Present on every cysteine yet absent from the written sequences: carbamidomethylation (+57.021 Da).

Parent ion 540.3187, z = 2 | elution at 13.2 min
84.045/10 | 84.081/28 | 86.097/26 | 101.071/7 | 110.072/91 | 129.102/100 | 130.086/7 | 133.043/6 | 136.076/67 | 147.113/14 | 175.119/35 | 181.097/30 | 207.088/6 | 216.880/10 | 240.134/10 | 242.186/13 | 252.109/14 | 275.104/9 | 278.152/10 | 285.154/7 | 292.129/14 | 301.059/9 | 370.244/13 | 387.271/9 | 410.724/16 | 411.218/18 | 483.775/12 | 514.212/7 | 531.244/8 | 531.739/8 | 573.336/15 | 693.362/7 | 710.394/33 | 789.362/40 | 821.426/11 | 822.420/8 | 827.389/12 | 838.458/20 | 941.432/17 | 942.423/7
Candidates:
1) LKQHADVIR	confident, 99%
Modifications: none; Elemental formula: C47H82N16O13; Calculated mass: 1078.6247 Da; Backbone bonds with an ion: 6 of 8; Order not fixed by the main ion series: A5-D6, V7-I8
Annotated peaks: imm(Q-NH3) = 84.045, imm(K-NH3) = 84.081, imm(L/I) = 86.097, imm(Q) = 101.071, imm(H) = 110.072, y1 = 175.119, b2 = 242.186, b3 = 370.244, y3 = 387.271, y7-H2O(2+) = 410.724, y7-NH3(2+) = 411.218, y8(2+) = 483.775, y5 = 573.336, b6 = 693.362, y6 = 710.394, y7-NH3 = 821.426, y7 = 838.458

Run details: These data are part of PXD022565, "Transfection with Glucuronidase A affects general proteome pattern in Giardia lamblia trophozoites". The biological material was derived from Giardia duodenalis assemblage B. Experimental condition: strain: WBC6; material: trophozoites; genotype: wild type (untransfected); medium: modified TYI-S-33. Proteins were subjected to digestion with trypsin. Instrument: Q Exactive HF (fragmentation by HCD).